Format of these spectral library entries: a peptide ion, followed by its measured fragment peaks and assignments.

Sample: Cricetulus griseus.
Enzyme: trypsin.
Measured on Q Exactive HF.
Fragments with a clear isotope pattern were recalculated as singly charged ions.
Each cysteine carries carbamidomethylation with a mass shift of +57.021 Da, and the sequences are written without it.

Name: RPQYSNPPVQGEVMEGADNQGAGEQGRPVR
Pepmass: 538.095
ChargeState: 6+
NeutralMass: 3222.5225
masses: [175.119,185.165,187.071,215.139,371.239,375.234,422.247,488.319,507.234,559.356,594.265,595.289,608.304,646.339,695.396,707.373,712.421,718.362,722.329,729.333,746.358,845.486,863.429,881.461,898.484,969.521,1011.535,1026.543,1039.531,1137.575,1154.606,1224.612,1233.601,1264.584,1268.644,1294.661,1353.650,1383.668,1511.722,1640.775]
heights: [30,11,11,10,15,18,10,11,10,17,22,13,20,11,10,11,17,14,11,16,87,11,19,10,58,29,11,100,23,25,12,19,12,11,25,10,13,12,25,12]
ion: ["y1",null,"int. GE",null,"y3",null,null,null,null,null,null,null,"int. PPVQGE",null,"y6-NH3",null,"y6","a6",null,"b6-NH3","b6",null,null,"y8-NH3","y8","y9","a9","y10","b9","y11-NH3","y11","b11",null,null,"y12",null,"b12","y13","y15","y16"]
Estimated confidence: 0.99